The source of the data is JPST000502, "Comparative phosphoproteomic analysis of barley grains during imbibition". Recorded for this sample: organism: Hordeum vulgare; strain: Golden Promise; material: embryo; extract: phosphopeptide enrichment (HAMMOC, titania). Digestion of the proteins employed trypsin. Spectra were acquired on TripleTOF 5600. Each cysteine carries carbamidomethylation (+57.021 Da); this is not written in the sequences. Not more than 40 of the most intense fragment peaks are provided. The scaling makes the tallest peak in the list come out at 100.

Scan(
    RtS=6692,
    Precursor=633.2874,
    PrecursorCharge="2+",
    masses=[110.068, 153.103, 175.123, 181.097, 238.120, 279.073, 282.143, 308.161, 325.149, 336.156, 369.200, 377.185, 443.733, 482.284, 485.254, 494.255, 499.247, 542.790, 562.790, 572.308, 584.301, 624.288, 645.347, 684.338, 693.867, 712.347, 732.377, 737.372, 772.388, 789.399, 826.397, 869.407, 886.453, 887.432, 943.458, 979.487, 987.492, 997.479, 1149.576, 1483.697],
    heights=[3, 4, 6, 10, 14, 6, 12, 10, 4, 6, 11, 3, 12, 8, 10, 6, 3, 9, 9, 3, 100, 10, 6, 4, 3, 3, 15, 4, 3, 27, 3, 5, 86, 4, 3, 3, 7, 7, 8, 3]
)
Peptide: T[Phospho]PTPGSYLGHR
Match confidence: near certain, 99%
Mods: phosphorylation on T1
Calculated monoisotopic mass: 1264.5602 Da
Explained intensity: 72%
Backbone bonds with an ion: 7 of 10
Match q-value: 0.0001
Precursor neutral mass: 1264.560 Da
Peak assignments: {"181.097": "b2-H3PO4", "279.073": "b2", "282.143": "b3-H3PO4", "369.200": "y3", "443.733": "y8^2+", "482.284": "y4", "485.254": "y9-H2O^2+", "494.255": "y9^2+", "584.301": "p-H3PO4^2+", "624.288": "p-H2O^2+", "645.347": "y5", "732.377": "y6", "789.399": "y7", "886.453": "y8", "987.492": "y9"}